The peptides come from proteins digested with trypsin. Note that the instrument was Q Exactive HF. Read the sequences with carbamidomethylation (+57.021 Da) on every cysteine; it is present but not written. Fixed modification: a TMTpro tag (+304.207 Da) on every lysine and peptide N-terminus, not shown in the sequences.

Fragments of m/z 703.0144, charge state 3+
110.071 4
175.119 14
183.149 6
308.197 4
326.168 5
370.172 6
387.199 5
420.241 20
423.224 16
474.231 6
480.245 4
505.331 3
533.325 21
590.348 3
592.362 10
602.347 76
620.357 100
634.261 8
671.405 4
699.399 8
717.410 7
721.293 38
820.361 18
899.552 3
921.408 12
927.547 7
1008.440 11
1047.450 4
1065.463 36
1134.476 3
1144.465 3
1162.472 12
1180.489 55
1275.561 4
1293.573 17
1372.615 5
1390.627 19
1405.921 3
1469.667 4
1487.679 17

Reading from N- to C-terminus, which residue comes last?
R, that is, arginine.

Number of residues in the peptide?
17 amino acid residues.

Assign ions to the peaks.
{"y1 +R": 175.119, "y3 +PD": 387.199, "y4 +S": 474.231, "y5 +C": 634.261, "y6 +S": 721.293, "y7 +V": 820.361, "y8 +T": 921.408, "y9 +S": 1008.440, "y10 +G": 1065.463, "y11 +N(deam)": 1180.489, "y12 +L": 1293.573, "y13 +P": 1390.627, "y14 +P": 1487.679, "b1 +D": 420.241, "b2 +L": 533.325, "b3 +S": 620.357, "b4 +P": 717.410, "b6 +PL": 927.547, "y3-NH3": 370.172, "y10-H2O": 1047.450, "y11-H2O": 1162.472, "y12-H2O": 1275.561, "y13-H2O": 1372.615, "y14-H2O": 1469.667, "b3-H2O": 602.347, "b4-H2O": 699.399, "a2": 505.331, "a3": 592.362, "a6": 899.552, "int PPL": 308.197, "int PLN(deam)": 326.168, "int PPLN(deam)": 423.224, "int PPLN(deam)G": 480.245}

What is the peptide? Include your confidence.
DLSPPLN(deam)GSTVSCSPDR
Confidence: high

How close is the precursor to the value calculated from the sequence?
theoretical_mz=703.0147; error=-0.5 ppm.

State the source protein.
Microtubule-associated protein 1A (Map1a, P34926), residues 2041 to 2057; number of other genes with the same peptide: 1.

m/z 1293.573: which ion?
m/z 1293.573 is labelled y12, which refers to the last 12 residues (LNGSTVSCSPDR), charge 1+.